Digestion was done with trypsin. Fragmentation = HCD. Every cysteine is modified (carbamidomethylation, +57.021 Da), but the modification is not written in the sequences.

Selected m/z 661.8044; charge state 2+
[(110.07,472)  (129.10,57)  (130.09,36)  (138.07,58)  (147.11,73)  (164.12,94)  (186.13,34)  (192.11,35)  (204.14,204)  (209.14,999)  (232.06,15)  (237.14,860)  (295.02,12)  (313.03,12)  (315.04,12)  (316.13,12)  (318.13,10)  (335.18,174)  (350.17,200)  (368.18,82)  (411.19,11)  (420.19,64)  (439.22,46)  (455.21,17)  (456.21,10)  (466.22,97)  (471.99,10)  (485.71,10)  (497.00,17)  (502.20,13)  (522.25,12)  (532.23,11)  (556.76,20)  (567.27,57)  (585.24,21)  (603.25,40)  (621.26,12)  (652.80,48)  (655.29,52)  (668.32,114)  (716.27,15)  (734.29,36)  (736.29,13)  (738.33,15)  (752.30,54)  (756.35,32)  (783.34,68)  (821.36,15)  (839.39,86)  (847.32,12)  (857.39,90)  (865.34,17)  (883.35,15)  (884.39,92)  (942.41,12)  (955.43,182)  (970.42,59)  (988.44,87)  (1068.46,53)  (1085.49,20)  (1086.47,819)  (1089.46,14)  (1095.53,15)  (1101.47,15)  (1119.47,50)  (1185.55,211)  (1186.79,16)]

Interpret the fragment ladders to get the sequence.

The precursor m/z of 661.8044 at charge 2+ translates to a neutral mass of 1321.594 Da.

y series | from C-terminus | start H2O + H+ (19.018):
y1 147.11: +128.09 = K
y2 204.14: +57.03 = G
y3 335.18: +131.04 = M
y4 466.22: +131.04 = M
y5 567.27: +101.05 = T
y6 668.32: +101.05 = T
y7 783.34: +115.02 = maybe D
y8 884.39: +101.05 = T
y9 955.43: +71.04 = A
y10 1086.47: +131.04 = M
y11 1185.55: +99.08 = V
Last y -> MH+ (whole peptide): 137.05 = H

b series, N-terminal end first, starting from the mass of a proton (1.007):
b2 237.14: +236.13 = a gap consistent with H + V
b3 368.18: +131.04 = M
b4 439.22: +71.04 = A
b6 655.29: +216.07 = a gap consistent with D + T, or E + S
b7 756.35: +101.06 = T
b8 857.39: +101.04 = T
b9 988.44: +131.05 = M
b10 1119.47: +131.03 = M
Remainder from the last b ion to MH+ minus water: 185.12 = a gap consistent with G + K

Combined: HVMAT[115.02 Da]TTMMGK. These steps give only the mass of each gap.

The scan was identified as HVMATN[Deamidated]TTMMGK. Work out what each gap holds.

115.02 Da is N[Deamidated], whose residues add up to 115.027.
Its calculated mass is 1321.583 Da, and the precursor gives 1321.594.

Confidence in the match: 99%
Annotated peaks:
- 110.07: immonium H
- 129.10: y1-H2O+
- 130.09: y1-NH3+
- 147.11: y1+
- 186.13: y2-H2O+
- 204.14: y2+
- 209.14: a2+
- 237.14: b2+
- 318.13: internal TN[Deamidated]T
- 335.18: y3+
- 350.17: b3-H2O+
- 368.18: b3+
- 420.19: b8-H2O++
- 439.22: b4+
- 466.22: y4+
- 485.71: b9-H2O++
- 522.25: b5-H2O+
- 567.27: y5+
- 652.80: p-H2O++
- 655.29: b6+
- 668.32: y6+
- 738.33: b7-H2O+
- 756.35: b7+
- 783.34: y7+
- 839.39: b8-H2O+
- 857.39: b8+
- 884.39: y8+
- 955.43: y9+
- 970.42: b9-H2O+
- 988.44: b9+
- 1068.46: y10-H2O+
- 1086.47: y10+
- 1101.47: b10-H2O+
- 1119.47: b10+
- 1185.55: y11+